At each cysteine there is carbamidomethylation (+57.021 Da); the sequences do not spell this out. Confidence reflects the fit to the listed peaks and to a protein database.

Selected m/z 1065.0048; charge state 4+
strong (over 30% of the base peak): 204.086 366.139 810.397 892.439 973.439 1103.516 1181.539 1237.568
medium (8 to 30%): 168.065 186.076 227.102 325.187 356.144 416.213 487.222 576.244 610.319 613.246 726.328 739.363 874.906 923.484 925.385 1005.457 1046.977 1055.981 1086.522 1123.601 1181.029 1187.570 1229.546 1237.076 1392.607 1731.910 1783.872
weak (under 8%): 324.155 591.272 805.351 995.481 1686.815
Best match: KQPPGSEEAAGEPVQN[Deamidated]GAPEEEQLPPESSYSLLAENSYVK (confidence 80%)
Neutral mass: 4255.990 Da
Ion assignments:
y5: 610.319
y6: 739.363
y7: 810.397
y8: 923.484
y10: 1123.601
y15: 1686.815
y16: 1783.872
y16++: 892.439
b10: 995.481
b12: 1181.539
b12++: 591.272
b18++: 874.906
b23++: 1181.029
b24++: 1237.568
int PPE: 324.155
int PVQ: 325.187
int PEE: 356.144
int PEEEQ: 613.246
int PEEEQL: 726.328

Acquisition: Digested with trypsin. Precursor fragmentation: HCD.